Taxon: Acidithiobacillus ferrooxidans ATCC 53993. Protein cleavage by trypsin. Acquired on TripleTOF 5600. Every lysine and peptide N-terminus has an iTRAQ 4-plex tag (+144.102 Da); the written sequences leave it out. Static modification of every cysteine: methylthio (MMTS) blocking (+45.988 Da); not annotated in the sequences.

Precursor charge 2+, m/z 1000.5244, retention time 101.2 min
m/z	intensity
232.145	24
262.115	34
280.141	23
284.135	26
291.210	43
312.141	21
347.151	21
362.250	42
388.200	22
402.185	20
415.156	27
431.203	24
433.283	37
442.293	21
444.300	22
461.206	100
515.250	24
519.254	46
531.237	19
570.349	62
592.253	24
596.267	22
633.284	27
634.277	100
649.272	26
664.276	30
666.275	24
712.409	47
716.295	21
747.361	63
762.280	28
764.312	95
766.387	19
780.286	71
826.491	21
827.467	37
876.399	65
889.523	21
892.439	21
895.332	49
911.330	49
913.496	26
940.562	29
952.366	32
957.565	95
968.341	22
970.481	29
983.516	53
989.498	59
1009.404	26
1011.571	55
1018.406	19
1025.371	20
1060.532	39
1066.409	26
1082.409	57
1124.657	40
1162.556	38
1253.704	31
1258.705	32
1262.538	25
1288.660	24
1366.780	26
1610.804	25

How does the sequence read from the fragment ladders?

Neutral mass 1999.034 Da (precursor m/z 1000.5244, 2+).

y ladder, starting at 19.018 for water plus a proton, read from the C-terminus:
y1 291.210: +272.192 = K(+144.10)
y2 362.250: +71.040 = A
y3 433.283: +71.033 = A
y4 570.349: +137.066 = H
y6 712.409: +142.060 = maybe A + A
y(n) 1011.571: +299.162 = a gap that fits L/I + W (order open)
y(n) 1124.657: +113.086 = L/I
y(n) 1253.704: +129.047 = E
y(n) 1366.780: +113.076 = L/I
The last y ion falls 633.26 short of MH+, which corresponds to a gap of unknown composition

b series | from N-terminus | start H+ (1.007):
b1 232.145: +231.138 = S with the terminal +144.10
b(n) 519.254: +287.109 = a gap that fits T + W (order open)
b(n) 634.277: +115.023 = D
b(n) 747.361: +113.084 = L/I
b(n) 876.399: +129.038 = E
b(n) 989.498: +113.099 = L/I
b(n) 1060.532: +71.034 = A
b(n) 1288.660: +228.128 = a gap that fits D + L/I, or E + V (order open)

Partial sequence: S<gap 287.109>DLELA<gap 228.128><gap 142.060>HAAK. L = Leu or Ile.

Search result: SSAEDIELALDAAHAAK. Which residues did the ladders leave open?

- SAE: calculated 287.112, observed 287.109
- LD: calculated 228.111, observed 228.128
- AA: calculated 142.074, observed 142.060
The whole peptide comes to 1999.047 Da, against 1999.034 measured.

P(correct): 99%
Labelled peaks:
232.145  b1
280.141  internal AAH
291.210  y1
362.250  y2
433.283  y3
519.254  b4
570.349  y4
634.277  b5
712.409  y6
747.361  b6
876.399  b7
989.498  b8
1011.571  y9
1060.532  b9
1124.657  y10
1253.704  y11
1288.660  b11
1366.780  y12